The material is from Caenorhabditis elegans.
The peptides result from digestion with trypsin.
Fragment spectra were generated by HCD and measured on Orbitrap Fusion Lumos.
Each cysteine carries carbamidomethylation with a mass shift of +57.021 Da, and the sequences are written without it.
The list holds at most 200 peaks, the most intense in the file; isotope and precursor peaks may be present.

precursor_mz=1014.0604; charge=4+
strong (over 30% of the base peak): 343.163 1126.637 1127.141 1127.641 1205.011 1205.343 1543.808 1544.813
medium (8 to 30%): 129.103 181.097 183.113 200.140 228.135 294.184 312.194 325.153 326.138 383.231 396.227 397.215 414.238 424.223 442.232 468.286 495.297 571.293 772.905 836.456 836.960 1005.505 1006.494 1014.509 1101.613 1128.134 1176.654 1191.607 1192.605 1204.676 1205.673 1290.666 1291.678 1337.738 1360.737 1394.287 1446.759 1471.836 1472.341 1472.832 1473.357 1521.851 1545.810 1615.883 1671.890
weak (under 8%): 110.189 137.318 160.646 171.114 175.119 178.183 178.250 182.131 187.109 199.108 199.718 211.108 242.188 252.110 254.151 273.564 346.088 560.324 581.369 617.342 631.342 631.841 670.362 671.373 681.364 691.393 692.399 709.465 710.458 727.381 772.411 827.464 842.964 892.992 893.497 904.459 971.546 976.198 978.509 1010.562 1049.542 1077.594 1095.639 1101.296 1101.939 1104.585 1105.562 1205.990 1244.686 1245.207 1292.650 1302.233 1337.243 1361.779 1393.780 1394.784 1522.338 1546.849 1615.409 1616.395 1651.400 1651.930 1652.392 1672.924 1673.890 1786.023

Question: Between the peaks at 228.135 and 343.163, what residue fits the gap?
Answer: A gap of 115.028 fits aspartate (D), residue mass 115.027.

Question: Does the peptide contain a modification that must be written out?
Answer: None.

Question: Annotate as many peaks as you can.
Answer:
- 175.119: y1
- 560.324: y5
- 904.459: y8
- 1005.505: y9
- 1104.585: y10
- 1191.607: y11
- 1290.666: y12
- 1446.759: y14
- 1543.808: y15
- 772.411: y15^2+
- 1671.890: y16
- 836.456: y16^2+
- 892.992: y17^2+
- 1126.637: y22^2+
- 1244.686: y24^2+
- 1337.243: y26^2+
- 1393.780: y27^2+
- 1471.836: y29^2+
- 1615.409: y32^2+
- 1204.676: y36^3+
- 228.135: b2
- 343.163: b3
- 442.232: b4
- 827.464: y16-H2O^2+
- 211.108: b2-NH3
- 325.153: b3-H2O
- 326.138: b3-NH3
- 424.223: b4-H2O
- 842.964: b17-H2O^2+
- 200.140: a2
- 414.238: a4
- 171.114: int(IG)
- 181.097: int(PT-H2O)
- 187.109: int(VS)
- 199.108: int(PT)
- 242.188: int(LK)
- 252.110: int(NH)
- 254.151: int(PGV)
- 294.184: int(PTL-H2O)
- 312.194: int(PTL)
- 383.231: int(PTLA)
- 468.286: int(PTIGV)
- 571.293: int(PTLAGM)
- 581.369: int(PTIGVL)
- 836.960: y16^2+ isotope
- 893.497: y17^2+ isotope
- 1127.141: y22^2+ isotope
- 1127.641: y22^2+ 2nd isotope
- 1128.134: y22^2+ 3rd isotope
- 1192.605: y11 isotope
- 1205.011: y36^3+ isotope
- 1205.343: y36^3+ 2nd isotope
- 1205.673: y36^3+ 3rd isotope
- 1291.678: y12 isotope
- 1337.738: y26^2+ isotope
- 1394.287: y27^2+ isotope
- 1394.784: y27^2+ 2nd isotope
- 1472.341: y29^2+ isotope
- 1472.832: y29^2+ 2nd isotope
- 1544.813: y15 isotope
- 1545.810: y15 2nd isotope

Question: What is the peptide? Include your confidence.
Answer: QVDVPTLAGMVGVLANHVPTIGVLKPGVVSVTTNEGTVQR (prob. 0.99)

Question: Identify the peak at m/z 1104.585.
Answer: m/z 1104.585 represents y10, namely the last 10 residues (VTTNEGTVQR), charge 1+.